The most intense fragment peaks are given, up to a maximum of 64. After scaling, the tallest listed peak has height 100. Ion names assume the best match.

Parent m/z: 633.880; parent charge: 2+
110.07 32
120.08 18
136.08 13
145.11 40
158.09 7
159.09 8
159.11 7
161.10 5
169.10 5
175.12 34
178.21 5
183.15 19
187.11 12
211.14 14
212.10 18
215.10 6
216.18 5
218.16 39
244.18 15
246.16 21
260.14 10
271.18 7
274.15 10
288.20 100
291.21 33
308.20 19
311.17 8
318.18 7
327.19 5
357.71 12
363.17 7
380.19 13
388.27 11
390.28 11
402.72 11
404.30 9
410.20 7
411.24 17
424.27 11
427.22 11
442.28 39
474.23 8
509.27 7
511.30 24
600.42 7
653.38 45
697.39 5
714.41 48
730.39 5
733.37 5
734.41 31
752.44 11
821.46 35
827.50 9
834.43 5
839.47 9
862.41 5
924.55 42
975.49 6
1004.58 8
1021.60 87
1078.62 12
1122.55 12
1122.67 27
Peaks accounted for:
145.11 cleaved tag
158.09 y1-NH3
175.12 y1
218.16 a1
246.16 b1
271.18 y2-NH3
288.20 y2
308.20 internal PPL
357.71 y6++
427.22 internal PLTD
511.30 y9++
697.39 y6-NH3
714.41 y6
827.50 y7
924.55 y8
1004.58 y9-NH3
1021.60 y9
Assignment: (+144.10)-TPPLPLTDLR
Chance of being right: 99%
Mods: an iTRAQ 4-plex tag on the N-terminus; Chemical formula: C55[13C]3H99N14[15N]O16; Theoretical neutral mass: 1265.7465 Da; Bond coverage: 6 of 9; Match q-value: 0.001; Protein match: Dynein axonemal heavy chain 1 (Dnah1, E9Q8T7); Location: 51-60; Order not fixed by the main ion series: P5-D8

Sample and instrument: Sample organism: Mus musculus. Recorded for this sample: material: sperm; itraq mix: Cmtm4 knockout and wild type. Proteins were proteolysed with trypsin. Acquisition was done on Q Exactive.